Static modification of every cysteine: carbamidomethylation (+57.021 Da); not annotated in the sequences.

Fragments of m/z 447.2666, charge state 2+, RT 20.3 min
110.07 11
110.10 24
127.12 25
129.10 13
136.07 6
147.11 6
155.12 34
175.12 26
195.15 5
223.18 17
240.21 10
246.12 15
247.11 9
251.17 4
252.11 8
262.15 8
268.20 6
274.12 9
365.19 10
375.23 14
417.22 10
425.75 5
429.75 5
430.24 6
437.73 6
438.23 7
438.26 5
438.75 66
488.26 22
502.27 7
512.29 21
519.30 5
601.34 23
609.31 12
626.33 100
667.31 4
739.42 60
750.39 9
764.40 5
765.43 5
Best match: [+26.0157]-KINHLSR (90%)
Modified residues: an acetaldehyde adduct on the N-terminus
Monoisotopic mass: 892.5243 Da
Intensity explained: 67%
Species: Flavobacterium johnsoniae
Stretches of unproven order: none
Fragment matches:
626.33,y5
438.75,p-17^2
739.42,y6
155.12,b1
175.12,y1
127.12,a1
512.29,y4
375.23,y3
609.31,y5-17
110.07,immonium H
240.21,a2
365.19,internal INH
252.11,internal NH
262.15,y2
502.27,b4-17
268.20,b2
519.30,b4
438.26,p-18^2
251.17,b2-17

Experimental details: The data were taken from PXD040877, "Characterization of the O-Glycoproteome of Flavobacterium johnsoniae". Sampled organism(s): Flavobacterium johnsoniae UW101. Recorded for this sample: strain: UW101; material: soluble fraction; extract: SDS-PAGE gel bands, trypsin digest. Protein cleavage by trypsin. Instrument for these spectra: Orbitrap Fusion Lumos.